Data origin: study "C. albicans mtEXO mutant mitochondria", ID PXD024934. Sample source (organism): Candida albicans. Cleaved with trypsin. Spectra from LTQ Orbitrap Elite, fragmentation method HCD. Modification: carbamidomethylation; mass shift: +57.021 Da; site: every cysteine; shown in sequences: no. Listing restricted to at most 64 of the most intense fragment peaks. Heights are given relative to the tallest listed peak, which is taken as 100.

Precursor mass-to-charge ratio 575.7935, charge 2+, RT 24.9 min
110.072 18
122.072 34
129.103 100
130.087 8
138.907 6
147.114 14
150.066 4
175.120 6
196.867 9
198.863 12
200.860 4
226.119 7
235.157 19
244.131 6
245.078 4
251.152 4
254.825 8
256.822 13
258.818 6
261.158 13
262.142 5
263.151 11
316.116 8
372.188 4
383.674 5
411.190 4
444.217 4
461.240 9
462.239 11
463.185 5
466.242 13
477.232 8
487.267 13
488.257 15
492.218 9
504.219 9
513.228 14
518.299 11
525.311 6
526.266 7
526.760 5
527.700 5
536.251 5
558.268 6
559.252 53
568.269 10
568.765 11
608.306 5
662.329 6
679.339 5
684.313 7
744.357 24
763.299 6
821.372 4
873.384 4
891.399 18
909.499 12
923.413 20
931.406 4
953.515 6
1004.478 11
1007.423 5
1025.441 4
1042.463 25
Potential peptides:
1) VKDEAFAENK (99%)
Modifications: none
Elemental formula: C50H79N13O18
Monoisotopic mass: 1149.5666 Da
Precursor mass error: +5.1 ppm
Bonds covered: 7 of 9
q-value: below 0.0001
Observed mass: 1149.572 Da
Stretches of unproven order: D3-E4, A7-E8
Fragment annotation:
y1-H2O	129.103
y1-NH3	130.087
y1	147.114
y2-NH3	244.131
y2	261.158
y3-H2O	372.188
y4-NH3	444.217
y4	461.240
y9²⁺	526.266
y5	608.306
y6-NH3	662.329
y6	679.339
b7-NH3	744.357
y8	923.413
b9	1004.478